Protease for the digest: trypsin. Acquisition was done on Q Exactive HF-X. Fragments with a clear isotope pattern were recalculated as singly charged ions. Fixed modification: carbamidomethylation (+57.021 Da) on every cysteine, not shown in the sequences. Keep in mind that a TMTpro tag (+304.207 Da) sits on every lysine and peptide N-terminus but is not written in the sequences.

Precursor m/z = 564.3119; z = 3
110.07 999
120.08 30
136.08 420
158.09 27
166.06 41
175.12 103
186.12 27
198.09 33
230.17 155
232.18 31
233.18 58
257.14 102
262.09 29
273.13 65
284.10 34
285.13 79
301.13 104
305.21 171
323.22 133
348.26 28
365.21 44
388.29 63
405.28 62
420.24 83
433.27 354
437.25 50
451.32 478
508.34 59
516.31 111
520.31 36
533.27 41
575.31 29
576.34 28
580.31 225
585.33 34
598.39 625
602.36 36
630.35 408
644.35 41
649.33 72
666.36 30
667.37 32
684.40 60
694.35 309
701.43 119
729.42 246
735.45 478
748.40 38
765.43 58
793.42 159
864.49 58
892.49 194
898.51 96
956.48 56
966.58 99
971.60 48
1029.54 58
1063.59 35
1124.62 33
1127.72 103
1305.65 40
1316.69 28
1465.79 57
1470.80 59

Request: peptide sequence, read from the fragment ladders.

Precursor (3+) at m/z 564.3119: neutral mass 1689.914 Da.

y ions in order from the C-terminus, measured from water plus a proton (19.018):
y1 451.32: +432.30 = K(+304.21)
y2 598.39: +147.07 = F
y3 735.45: +137.06 = H
y4 898.51: +163.06 = Y
The gap from the last y ion to the whole peptide (MH+) is 792.41, which corresponds to a stretch of undetermined residues

Series: b; read from: N-terminus; start: a proton (1.007):
b1 433.27: +432.26 = Q with the terminal +304.21
b2 580.31: +147.04 = M(+15.99)
b3 694.35: +114.04 = N
b4 793.42: +99.07 = V
b5 956.48: +163.06 = Y
Subtracting water and the last b ion from MH+: 716.43 = a stretch of undetermined residues

Sequence matched: QM[+15.9949]NVYHFK (theoretical mass 1689.916 Da).

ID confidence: 0.99
Ions assigned: 110.07 [immonium H], 120.08 [immonium F], 136.08 [immonium Y], 257.14 [internal HF-28], 262.09 [internal M[+15.9949]N], 273.13 [internal YH-28], 285.13 [internal HF], 301.13 [internal YH], 305.21 [tag ion], 405.28 [a1], 433.27 [b1], 451.32 [y1], 516.31 [b2-64], 580.31 [b2], 598.39 [y2], 630.35 [b3-64], 666.36 [a3], 694.35 [b3], 729.42 [b4-64], 735.45 [y3], 765.43 [a4], 793.42 [b4], 892.49 [b5-64], 898.51 [y4], 956.48 [b5], 1029.54 [b6-64]